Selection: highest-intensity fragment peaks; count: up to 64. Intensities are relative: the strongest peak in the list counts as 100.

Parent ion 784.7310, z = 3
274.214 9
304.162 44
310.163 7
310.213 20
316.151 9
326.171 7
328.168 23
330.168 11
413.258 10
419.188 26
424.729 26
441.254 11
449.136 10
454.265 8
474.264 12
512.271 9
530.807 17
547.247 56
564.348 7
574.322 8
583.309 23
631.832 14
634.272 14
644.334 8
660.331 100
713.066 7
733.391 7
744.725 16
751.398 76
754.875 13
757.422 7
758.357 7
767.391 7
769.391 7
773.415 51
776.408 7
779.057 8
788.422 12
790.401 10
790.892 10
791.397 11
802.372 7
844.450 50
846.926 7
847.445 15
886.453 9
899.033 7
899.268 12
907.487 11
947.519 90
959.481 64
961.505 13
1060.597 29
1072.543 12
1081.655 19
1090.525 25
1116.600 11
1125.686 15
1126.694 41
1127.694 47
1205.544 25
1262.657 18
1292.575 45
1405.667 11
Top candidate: KPVEEPAPVLSDMDALLQDER
Estimated confidence: confident
Modified residues: none; Calculated mass: 2351.1679 Da; Precursor error: +1.4 ppm; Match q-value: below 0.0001; Order not shown by the fragments: K1-E4, P6-A7, E20-R21
Peak identities: y2 +ER 304.162, y3 +D 419.188, y4 +Q 547.247, y5 +L 660.331, y6 +L 773.415, y7 +A 844.450, y8 +D 959.481, y9 +M 1090.525, y10 +D 1205.544, y11 +S 1292.575, y12 +L 1405.667, b4 454.265, b5 +E 583.309, b7 +PA 751.398, b8²⁺ +P 424.729, b9 +V 947.519, b9²⁺ 474.264, b10 +L 1060.597, b10²⁺ 530.807, b11²⁺ +S 574.322, b12 +D 1262.657, b12²⁺ 631.832, b14²⁺ +MD 754.875, b16²⁺ +AL 846.926, b7-H2O 733.391, p-NH3³⁺ 779.057, internal PVL 310.213, internal LSD 316.151, internal PVE 326.171, internal SDMD 449.136, internal PVLSD 512.271

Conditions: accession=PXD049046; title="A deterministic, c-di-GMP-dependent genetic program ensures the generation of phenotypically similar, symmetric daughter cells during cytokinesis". Organism of origin: Myxococcus xanthus. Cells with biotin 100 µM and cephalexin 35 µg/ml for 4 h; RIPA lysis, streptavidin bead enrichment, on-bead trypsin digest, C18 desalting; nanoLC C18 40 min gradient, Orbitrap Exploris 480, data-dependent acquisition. Recorded for this sample: material: cells; treatment: biotin 100 µM and cephalexin 35 µg/ml; time: 4 h; medium: 1% CTT liquid medium; extract: streptavidin enrichment of biotinylated proteins, on-bead tryptic digest. Protein cleavage by trypsin. The measurements used Orbitrap Exploris 480 as the mass spectrometer and HCD for fragmentation.